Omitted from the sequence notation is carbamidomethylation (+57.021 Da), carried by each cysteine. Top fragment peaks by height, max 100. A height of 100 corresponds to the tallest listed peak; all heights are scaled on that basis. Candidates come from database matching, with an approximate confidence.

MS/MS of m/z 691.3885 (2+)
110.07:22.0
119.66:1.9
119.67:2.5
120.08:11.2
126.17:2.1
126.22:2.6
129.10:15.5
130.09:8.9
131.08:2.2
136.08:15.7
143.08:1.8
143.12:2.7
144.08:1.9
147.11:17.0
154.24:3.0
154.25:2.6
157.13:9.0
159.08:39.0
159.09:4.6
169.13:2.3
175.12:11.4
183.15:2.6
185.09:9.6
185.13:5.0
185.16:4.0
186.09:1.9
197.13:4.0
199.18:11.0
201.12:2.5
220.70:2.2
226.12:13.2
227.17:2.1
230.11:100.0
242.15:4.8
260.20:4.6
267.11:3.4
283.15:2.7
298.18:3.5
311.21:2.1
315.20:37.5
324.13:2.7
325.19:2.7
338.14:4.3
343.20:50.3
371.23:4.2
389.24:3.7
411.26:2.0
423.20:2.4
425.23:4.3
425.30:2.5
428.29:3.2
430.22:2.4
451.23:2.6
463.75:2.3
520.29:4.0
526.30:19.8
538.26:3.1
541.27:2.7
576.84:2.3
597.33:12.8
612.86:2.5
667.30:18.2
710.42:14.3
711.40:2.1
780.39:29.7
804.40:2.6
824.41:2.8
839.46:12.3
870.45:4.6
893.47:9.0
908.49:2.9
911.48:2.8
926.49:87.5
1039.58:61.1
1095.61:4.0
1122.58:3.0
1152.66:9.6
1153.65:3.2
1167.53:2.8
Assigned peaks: 147.11 -> y1 +K; 260.20 -> y2 +I; 389.24 -> y3 +E; 526.30 -> y4 +H; 597.33 -> y5 +A; 710.42 -> y6 +L; 839.46 -> y7 +E; 926.49 -> y8 +S; 463.75 -> y8(2+); 1039.58 -> y9 +I; 520.29 -> y9(2+); 1152.66 -> y10 +I; 576.84 -> y10(2+); 159.08 -> b2 +TG; 230.11 -> b3 +A; 343.20 -> b4 +I; 1122.58 -> b11; 129.10 -> y1-18; 130.09 -> y1-17; 371.23 -> y3-18; 908.49 -> y8-18; 325.19 -> b4-18; 131.08 -> a2; 315.20 -> a4; 157.13 -> int AI-28; 185.13 -> int AI; 199.18 -> int II-28; 201.12 -> int IS; 227.17 -> int II; 242.15 -> int GAI; 267.11 -> int HE; 338.14 -> int AHE; 451.23 -> int ELAH; 110.07 -> imm H
ID: TGAIISELAHEIK
Match confidence: 99%
Close rivals: none in contention
Monoisotopic mass: 1380.7613 Da; Precursor error: +0.8 ppm; Bond coverage: 11 of 12; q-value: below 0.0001; Measured neutral mass: 1380.762 Da

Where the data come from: Sampled organism(s): Drosophila melanogaster. Conditions of this sample: material: flight muscle. Protease for the digest: trypsin. The instrument was Q Exactive HF, and the fragmentation method was HCD.